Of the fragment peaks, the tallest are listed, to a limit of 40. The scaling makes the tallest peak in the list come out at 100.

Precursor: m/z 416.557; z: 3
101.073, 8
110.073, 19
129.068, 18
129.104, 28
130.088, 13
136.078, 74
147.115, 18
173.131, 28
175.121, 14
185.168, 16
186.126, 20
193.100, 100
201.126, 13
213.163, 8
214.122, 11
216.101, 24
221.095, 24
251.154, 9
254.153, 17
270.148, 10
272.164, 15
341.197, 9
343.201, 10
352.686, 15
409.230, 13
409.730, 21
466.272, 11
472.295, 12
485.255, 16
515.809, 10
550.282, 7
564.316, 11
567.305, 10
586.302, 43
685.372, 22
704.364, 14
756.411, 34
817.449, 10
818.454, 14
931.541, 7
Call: GYASIAVTGSHGK
Posterior probability: 0.99
Modifications: none; Bonds covered: 7 of 12; From protein: UDP-N-acetylmuramate--L-alanine ligase (murC, A0A1D2KZZ0); Location: 100-112; Neutral mass: 1246.649 Da
Peaks accounted for:
101.073, 8 <?>
110.073, 19 <immonium H>
129.068, 18 <?>
129.104, 28 <y1-H2O>
130.088, 13 <y1-NH3>
136.078, 74 <immonium Y>
147.115, 18 <y1>
173.131, 28 <int(SI-CO)>
175.121, 14 <?>
185.168, 16 <?>
186.126, 20 <y2-H2O>
193.100, 100 <a2>
201.126, 13 <int(SI)>
213.163, 8 <?>
214.122, 11 <?>
216.101, 24 <?>
221.095, 24 <b2>
251.154, 9 <?>
254.153, 17 <int(ASI-H2O)>
270.148, 10 <?>
272.164, 15 <int(ASI)>
341.197, 9 <y3>
343.201, 10 <int(ASIA)>
352.686, 15 <?>
409.230, 13 <?>
409.730, 21 <?>
466.272, 11 <?>
472.295, 12 <?>
485.255, 16 <y5>
515.809, 10 <?>
550.282, 7 <?>
564.316, 11 <?>
567.305, 10 <?>
586.302, 43 <y6>
685.372, 22 <y7>
704.364, 14 <?>
756.411, 34 <y8>
817.449, 10 <?>
818.454, 14 <?>
931.541, 7 <?>

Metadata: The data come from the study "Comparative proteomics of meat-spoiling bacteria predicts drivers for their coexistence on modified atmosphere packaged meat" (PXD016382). Sample conditions: material: bacterial cells; medium: meat simulation medium; time: exponential growth phase. Digestion was done with trypsin. Acquired on Q Exactive HF-X with HCD.